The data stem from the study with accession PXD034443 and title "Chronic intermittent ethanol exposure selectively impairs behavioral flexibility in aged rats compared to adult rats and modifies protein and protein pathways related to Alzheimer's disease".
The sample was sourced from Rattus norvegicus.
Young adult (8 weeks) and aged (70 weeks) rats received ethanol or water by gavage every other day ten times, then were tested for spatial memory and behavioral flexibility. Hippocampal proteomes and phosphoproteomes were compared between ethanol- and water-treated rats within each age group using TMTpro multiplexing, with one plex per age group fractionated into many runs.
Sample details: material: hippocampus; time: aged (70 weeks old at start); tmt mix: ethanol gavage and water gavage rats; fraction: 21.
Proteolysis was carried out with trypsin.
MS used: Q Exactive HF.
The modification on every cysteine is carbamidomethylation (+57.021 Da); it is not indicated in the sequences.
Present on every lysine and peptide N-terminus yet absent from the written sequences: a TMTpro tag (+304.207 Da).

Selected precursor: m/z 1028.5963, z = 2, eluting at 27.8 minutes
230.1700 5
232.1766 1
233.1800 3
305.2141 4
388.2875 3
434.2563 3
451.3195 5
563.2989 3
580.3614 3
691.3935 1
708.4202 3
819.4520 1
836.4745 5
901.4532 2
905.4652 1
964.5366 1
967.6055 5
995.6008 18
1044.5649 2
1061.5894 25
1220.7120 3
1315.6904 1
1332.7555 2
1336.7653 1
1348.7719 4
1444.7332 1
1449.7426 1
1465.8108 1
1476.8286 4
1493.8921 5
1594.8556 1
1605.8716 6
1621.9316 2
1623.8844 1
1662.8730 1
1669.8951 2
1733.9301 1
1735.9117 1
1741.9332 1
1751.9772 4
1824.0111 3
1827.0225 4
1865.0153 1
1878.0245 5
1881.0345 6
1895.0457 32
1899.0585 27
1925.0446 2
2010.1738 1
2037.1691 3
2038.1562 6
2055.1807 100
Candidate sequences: {"EEKPQQQEK": "high"}
Mass error: -0.1 ppm; Share of listed intensity explained: 31%; Bond coverage: 8 of 8; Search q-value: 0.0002; Species: Rattus norvegicus; Neutral mass: 2055.178 Da; Order not shown by the fragments: none
Matched peaks: {"305.2141": "tag ion", "434.2563": "b1", "451.3195": "y1", "563.2989": "b2", "580.3614": "y2", "691.3935": "y3-NH3", "708.4202": "y3", "819.4520": "y4-NH3", "836.4745": "y4", "964.5366": "y5", "967.6055": "a3", "995.6008": "b3", "1044.5649": "y6-NH3", "1061.5894": "y6", "1220.7120": "b5", "1348.7719": "b6", "1476.8286": "b7", "1493.8921": "y7", "1605.8716": "b8"}